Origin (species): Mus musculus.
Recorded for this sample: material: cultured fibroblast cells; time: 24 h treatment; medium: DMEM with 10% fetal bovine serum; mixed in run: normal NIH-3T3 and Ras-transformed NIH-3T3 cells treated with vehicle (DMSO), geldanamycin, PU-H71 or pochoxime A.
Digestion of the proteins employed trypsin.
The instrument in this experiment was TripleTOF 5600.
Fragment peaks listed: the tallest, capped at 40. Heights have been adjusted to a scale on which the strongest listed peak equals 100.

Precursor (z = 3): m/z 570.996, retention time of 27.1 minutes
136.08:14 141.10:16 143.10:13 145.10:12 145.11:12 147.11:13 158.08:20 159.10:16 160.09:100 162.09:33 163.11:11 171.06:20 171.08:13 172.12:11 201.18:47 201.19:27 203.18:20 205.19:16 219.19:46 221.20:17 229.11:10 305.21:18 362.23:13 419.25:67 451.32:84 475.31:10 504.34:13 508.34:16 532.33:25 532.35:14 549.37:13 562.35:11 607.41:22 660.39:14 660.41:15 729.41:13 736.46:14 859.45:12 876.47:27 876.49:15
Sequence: [+304.2054]-NLQSEVEGVK[+304.2054] (confident, 99%)
Modifications: an iTRAQ 8-plex tag on the N-terminus and an iTRAQ 8-plex tag on K10
Chemical formula: C60[13C]14H127N19[15N]2O24
Backbone bonds with an ion: 7 of 9
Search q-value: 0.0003
Protein: Vesicle-associated membrane protein 8 (Vamp8, O70404)
Protein's organism: Mus musculus
Neutral mass: 1709.966 Da
Order not fixed by the main ion series: S4-E5, G8-V9
Fragment ions:
136.08 14 unknown
141.10 16 unknown
143.10 13 unknown
145.10 12 unknown
145.11 12 unknown
147.11 13 unknown
158.08 20 unknown
159.10 16 unknown
160.09 100 unknown
162.09 33 unknown
163.11 11 unknown
171.06 20 unknown
171.08 13 unknown
172.12 11 unknown
201.18 47 unknown
201.19 27 unknown
203.18 20 unknown
205.19 16 unknown
219.19 46 unknown
221.20 17 unknown
229.11 10 unknown
305.21 18 intact tag
362.23 13 unknown
419.25 67 b1
451.32 84 y1
475.31 10 unknown
504.34 13 a2
508.34 16 unknown
532.33 25 b2
532.35 14 unknown
549.37 13 unknown
562.35 11 unknown
607.41 22 y3
660.39 14 unknown
660.41 15 b3
729.41 13 b4-H2O
736.46 14 y4
859.45 12 b5-NH3
876.47 27 b5
876.49 15 unknown